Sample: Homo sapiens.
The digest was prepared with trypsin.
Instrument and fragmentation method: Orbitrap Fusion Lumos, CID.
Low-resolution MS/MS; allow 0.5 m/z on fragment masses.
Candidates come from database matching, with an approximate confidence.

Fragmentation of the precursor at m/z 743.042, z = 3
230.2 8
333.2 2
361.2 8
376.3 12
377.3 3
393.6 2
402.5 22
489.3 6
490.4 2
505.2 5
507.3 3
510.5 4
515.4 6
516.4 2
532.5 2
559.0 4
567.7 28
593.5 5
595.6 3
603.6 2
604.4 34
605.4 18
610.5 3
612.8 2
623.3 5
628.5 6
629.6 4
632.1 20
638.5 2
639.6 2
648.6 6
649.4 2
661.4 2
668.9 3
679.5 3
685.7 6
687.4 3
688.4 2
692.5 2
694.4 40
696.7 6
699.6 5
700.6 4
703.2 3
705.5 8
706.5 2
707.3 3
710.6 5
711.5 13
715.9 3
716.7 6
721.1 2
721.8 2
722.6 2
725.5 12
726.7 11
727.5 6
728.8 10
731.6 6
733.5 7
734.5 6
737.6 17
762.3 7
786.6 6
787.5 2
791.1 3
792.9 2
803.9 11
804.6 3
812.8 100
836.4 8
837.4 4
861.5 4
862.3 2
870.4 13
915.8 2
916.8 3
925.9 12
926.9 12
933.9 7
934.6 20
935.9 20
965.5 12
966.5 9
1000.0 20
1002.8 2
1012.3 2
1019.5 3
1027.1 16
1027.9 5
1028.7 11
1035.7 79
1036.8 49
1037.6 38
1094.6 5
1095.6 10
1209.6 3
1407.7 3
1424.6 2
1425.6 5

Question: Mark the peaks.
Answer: 376.3 (y(1)+ +K(tmt)) | 532.5 (y(2)+ +R) | 402.5 (y(5)++ +SAL) | 1019.5 (y(7)+ +SE) | 510.5 (y(7)++) | 567.7 (y(8)++ +N) | 632.1 (y(9)++ +E) | 812.8 (y(12)++ +TME) | 361.2 (b(1)+ +(tmt)-M) | 489.3 (b(2)+ +Q) | 604.4 (b(3)+ +D) | 705.5 (b(4)+ +T) | 836.4 (b(5)+ +M) | 965.5 (b(6)+ +E) | 1094.6 (b(7)+ +E) | 1424.6 (b(10)+ +NSE) | 926.9 (b(14)++) | 333.2 (a(1)+) | 377.3 (y(1)+ isotope) | 490.4 (b(2)+ isotope) | 605.4 (b(3)+ isotope) | 706.5 (b(4)+ isotope) | 837.4 (b(5)+ isotope) | 966.5 (b(6)+ isotope)

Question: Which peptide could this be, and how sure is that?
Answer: (tmt)-MQDTMEENSESALRK(tmt)
Assignment confidence: confident
Alternatives: none in contention

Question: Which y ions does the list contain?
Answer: y1, y2, y5, y7, y8, y9 and y12.